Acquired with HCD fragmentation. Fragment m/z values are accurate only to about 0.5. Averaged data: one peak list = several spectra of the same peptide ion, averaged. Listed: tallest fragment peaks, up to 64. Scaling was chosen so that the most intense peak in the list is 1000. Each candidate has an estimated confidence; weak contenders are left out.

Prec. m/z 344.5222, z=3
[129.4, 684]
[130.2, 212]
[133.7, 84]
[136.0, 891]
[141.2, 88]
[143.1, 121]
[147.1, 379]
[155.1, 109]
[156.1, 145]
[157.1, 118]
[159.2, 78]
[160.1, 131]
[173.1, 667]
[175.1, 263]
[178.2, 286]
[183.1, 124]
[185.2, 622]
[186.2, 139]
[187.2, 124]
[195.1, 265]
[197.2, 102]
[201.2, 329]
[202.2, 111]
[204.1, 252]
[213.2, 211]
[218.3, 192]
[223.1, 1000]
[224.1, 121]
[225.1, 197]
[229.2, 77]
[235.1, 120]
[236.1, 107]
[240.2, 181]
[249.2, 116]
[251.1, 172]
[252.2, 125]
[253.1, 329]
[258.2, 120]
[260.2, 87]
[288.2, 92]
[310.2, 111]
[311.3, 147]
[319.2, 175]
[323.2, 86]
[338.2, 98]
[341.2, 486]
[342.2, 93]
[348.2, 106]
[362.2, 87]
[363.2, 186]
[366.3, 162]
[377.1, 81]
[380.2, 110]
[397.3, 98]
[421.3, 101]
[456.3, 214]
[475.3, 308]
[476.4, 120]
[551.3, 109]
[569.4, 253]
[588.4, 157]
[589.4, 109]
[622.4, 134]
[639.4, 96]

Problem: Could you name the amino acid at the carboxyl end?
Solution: Lysine, K.

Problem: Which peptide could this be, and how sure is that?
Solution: VLSYIDHGK [99%]

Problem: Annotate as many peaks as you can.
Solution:
ion	m/z
Imm-Y	136.0
y1	147.1
a2	185.2
b2-H2O	195.1
y2	204.1
b2	213.2
b4-H2O 2+	223.1
y3-H2O	323.2
y3	341.2
y5	569.4

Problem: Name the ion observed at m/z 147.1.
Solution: The peak at m/z 147.1 belongs to y1, i.e. the last residue (K), charge 1+.